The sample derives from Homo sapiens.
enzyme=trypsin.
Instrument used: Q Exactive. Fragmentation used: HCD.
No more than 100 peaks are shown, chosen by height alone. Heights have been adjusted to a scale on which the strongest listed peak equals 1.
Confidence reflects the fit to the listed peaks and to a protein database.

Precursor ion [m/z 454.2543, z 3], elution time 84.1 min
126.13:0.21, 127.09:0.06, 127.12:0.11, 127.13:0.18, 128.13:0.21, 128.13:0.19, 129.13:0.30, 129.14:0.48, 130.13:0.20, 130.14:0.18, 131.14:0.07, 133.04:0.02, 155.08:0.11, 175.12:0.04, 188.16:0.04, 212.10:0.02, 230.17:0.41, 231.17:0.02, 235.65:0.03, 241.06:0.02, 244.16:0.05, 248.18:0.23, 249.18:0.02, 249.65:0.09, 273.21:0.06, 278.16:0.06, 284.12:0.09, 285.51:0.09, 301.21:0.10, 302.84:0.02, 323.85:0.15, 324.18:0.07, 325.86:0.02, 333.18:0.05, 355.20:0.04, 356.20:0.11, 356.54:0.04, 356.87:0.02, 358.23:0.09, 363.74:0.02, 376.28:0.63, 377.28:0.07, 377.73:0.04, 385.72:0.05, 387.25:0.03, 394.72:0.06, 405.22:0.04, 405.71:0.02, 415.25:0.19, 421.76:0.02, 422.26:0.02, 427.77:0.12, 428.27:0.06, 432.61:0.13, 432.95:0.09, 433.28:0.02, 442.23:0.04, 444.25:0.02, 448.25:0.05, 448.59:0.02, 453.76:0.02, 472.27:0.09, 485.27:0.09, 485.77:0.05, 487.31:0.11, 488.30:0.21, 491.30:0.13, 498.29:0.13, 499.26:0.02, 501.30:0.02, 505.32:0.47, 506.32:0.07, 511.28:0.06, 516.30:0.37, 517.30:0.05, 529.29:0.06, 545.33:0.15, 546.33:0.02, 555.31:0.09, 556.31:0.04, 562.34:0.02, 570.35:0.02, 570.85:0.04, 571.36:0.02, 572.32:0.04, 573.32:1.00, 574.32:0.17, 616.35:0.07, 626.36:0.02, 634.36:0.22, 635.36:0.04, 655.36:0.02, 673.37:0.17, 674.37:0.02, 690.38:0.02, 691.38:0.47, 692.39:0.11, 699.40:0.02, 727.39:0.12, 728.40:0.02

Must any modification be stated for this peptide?
Yes: a TMT 6/10/11-plex tag on the N-terminus and a TMT 6/10/11-plex tag on K10.

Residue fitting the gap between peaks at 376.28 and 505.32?
Gap 129.04: glutamate (E), residue mass 129.04.

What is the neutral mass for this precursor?
1359.741 Da, where the mass equals 3 times (m/z − 1.00728).

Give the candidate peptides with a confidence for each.
(+229.16)-AGGTGPGEEK(+229.16) [0.99]

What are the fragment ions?
y1+ = 376.28; y2+ = 505.32; y3+ = 634.36; y4+ = 691.38; y5++ = 394.72; b1+ = 301.21; b2+ = 358.23; b3+ = 415.25; b4+ = 516.30; b5+ = 573.32; b7+ = 727.39; y2-H2O+ = 487.31; y2-H2O++ = 244.16; y3-H2O+ = 616.35; y4-H2O+ = 673.37; y5-H2O++ = 385.72; b4-H2O+ = 498.29; b5-H2O+ = 555.31; a1+ = 273.21; a3+ = 387.25; a4+ = 488.30; a5+ = 545.33; a7+ = 699.40; precursor-H2O+++ = 448.25; internal GP-CO = 127.09; internal GP = 155.08; internal GPG = 212.10; internal PGE = 284.12; tag ion = 230.17; reporter ion = 126.13; reporter ion = 127.12; reporter ion = 127.13; reporter ion = 128.13; reporter ion = 128.13; reporter ion = 129.13; reporter ion = 129.14; reporter ion = 130.13; reporter ion = 130.14; reporter ion = 131.14; tag ion isotope = 231.17; y1+ isotope = 377.28; precursor-H2O+++ isotope = 448.59; y2+ isotope = 506.32; b4+ isotope = 517.30; a5+ isotope = 546.33; b5-H2O+ isotope = 556.31; b5+ isotope = 574.32; y3+ isotope = 635.36; y4-H2O+ isotope = 674.37; y4+ isotope = 692.39; b7+ isotope = 728.40

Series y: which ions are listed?
y1, y2, y3, y4 and y5.

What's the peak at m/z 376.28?
The signal at m/z 376.28 is annotated y1+: the last residue (K), charge 1+.